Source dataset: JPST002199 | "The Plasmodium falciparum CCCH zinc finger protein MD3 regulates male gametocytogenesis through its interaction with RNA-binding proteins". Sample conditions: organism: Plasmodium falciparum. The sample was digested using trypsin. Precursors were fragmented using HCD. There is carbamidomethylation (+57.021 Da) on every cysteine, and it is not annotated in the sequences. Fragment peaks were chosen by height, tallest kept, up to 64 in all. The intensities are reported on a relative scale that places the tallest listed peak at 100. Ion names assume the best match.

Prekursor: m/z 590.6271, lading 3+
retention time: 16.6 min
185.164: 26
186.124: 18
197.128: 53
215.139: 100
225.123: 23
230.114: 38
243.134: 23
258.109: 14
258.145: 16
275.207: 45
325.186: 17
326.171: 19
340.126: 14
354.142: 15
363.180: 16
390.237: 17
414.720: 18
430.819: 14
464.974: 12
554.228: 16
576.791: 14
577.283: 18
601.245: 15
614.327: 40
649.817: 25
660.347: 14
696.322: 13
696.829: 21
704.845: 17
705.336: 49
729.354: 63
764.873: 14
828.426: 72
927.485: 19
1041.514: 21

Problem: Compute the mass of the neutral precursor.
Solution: A neutral mass of 1768.859 Da follows from (m/z − 1.00728) × 3.

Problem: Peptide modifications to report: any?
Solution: No, nothing to report.

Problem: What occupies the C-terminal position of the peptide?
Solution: Lysine, i.e. K.

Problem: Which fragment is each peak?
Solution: 215.139 a2; 225.123 b2-H2O; 230.114 internal TQ; 243.134 b2; 258.109 internal QE; 275.207 y2; 326.171 b3-H2O; 340.126 internal DSH; 390.237 y3; 414.720 y7++; 576.791 y10-NH3++; 614.327 y5; 649.817 y11++; 704.845 y12-H2O++; 705.336 y12-NH3++; 729.354 b6; 828.426 y7; 927.485 y8; 1041.514 b9

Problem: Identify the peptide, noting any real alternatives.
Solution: ELTQEQNVVDSHDKK
Estimated confidence: 99%
Other candidates: none

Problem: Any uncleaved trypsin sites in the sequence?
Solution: Number missed: 1, directly after K14.

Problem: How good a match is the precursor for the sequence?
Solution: Compared with the calculated m/z (590.6270), the error amounts to +0.2 ppm.

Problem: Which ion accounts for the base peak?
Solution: At m/z 215.139: a2, corresponding to the first 2 residues (EL), charge 1+, minus CO.

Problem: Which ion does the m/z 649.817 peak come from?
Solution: At m/z 649.817 the ion is y11++, which denotes the last 11 residues (EQNVVDSHDKK), charge 2+.